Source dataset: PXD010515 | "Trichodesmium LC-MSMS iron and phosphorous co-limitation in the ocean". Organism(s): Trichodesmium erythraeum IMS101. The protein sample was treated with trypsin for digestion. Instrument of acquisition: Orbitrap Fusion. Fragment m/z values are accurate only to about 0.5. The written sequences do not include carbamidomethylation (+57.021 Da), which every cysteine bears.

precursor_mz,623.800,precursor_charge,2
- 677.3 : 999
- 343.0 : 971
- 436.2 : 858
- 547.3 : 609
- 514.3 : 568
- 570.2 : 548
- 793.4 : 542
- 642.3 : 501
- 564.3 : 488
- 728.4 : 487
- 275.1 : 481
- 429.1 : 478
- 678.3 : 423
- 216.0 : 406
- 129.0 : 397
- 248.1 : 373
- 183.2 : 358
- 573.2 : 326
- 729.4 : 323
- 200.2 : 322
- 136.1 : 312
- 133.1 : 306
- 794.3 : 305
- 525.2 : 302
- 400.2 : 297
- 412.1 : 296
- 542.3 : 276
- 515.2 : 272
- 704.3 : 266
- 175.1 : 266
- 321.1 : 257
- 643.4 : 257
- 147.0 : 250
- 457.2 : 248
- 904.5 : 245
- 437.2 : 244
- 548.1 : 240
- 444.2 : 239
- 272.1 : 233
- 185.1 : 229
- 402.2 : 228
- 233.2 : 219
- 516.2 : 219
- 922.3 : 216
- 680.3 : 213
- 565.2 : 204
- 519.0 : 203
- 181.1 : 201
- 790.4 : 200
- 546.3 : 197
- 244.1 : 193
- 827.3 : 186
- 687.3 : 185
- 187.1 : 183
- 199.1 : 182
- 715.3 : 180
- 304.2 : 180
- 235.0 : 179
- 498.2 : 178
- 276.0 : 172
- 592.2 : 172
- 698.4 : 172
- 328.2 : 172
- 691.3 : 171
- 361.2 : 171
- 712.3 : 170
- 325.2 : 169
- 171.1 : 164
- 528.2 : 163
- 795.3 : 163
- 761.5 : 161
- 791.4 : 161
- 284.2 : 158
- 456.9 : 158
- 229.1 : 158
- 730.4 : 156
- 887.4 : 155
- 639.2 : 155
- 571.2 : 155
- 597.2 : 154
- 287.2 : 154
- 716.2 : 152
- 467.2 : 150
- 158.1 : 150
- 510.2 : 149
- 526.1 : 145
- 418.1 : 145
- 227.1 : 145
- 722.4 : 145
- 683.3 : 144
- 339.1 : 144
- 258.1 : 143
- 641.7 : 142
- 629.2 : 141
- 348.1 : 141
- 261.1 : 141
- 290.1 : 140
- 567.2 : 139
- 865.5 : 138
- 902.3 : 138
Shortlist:
* [Gln->pyro-Glu]-QACNIIQGMTK (prob. 99%)
Mods: cyclisation to pyroglutamate on the N-terminus
Elemental formula: C51H87N15O17S2
Calculated mass: 1245.5846 Da
Bonds covered: 8 of 10
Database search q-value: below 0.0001
Protein: Polyribonucleotide nucleotidyltransferase (pnp, Q115K2)
Species: Trichodesmium erythraeum
Measured neutral mass: 1245.585 Da
Order not shown by the fragments: Q1-A2, G8-M9
Ions assigned: 677.3 is y6, 343.0 is b3, 436.2 is y4, 570.2 is b5, 793.4 is b7-H2O, 564.3 is y5, 429.1 is a4, 678.3 is y6 13C, 129.0 is y1-H2O, 248.1 is y2, 183.2 is b2, 794.3 is b7-H2O 13C, 147.0 is y1, 457.2 is b4, 904.5 is y8, 437.2 is y4 13C, 565.2 is y5 13C, 790.4 is y7, 546.3 is y5-H2O, 361.2 is y3-H2O, 325.2 is b3-H2O, 571.2 is b5 13C, 418.1 is y4-H2O, 683.3 is b6